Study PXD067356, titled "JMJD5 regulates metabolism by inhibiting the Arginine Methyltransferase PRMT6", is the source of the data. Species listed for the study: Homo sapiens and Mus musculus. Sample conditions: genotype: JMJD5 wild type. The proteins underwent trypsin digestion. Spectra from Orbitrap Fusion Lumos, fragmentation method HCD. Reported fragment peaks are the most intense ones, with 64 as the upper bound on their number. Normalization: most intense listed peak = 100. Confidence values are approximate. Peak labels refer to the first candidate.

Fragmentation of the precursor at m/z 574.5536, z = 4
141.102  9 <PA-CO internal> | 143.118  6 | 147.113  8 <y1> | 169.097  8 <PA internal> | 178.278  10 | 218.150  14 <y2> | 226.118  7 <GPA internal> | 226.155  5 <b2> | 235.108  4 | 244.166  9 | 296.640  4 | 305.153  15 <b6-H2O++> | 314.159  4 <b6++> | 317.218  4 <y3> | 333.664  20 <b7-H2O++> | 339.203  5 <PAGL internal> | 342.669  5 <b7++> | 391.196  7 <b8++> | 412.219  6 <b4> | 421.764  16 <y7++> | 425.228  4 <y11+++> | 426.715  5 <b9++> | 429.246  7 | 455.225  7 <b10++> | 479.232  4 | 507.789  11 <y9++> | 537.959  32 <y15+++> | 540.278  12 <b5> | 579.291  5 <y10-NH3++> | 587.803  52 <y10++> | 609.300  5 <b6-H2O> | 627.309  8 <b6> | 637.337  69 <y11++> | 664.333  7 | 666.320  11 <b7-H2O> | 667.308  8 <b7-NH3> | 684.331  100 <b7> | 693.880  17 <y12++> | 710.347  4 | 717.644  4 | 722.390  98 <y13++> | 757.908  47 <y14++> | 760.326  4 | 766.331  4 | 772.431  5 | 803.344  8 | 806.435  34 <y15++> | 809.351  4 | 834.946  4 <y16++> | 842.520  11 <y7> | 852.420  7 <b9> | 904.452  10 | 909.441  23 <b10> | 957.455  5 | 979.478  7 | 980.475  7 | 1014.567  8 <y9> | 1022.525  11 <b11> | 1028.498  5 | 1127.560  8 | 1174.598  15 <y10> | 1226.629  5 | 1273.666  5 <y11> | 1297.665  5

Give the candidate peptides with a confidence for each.
KPDAQSGPAGLVC[Carbamidomethyl]GDQRIQVAK
Confidence in the match: firm, 99%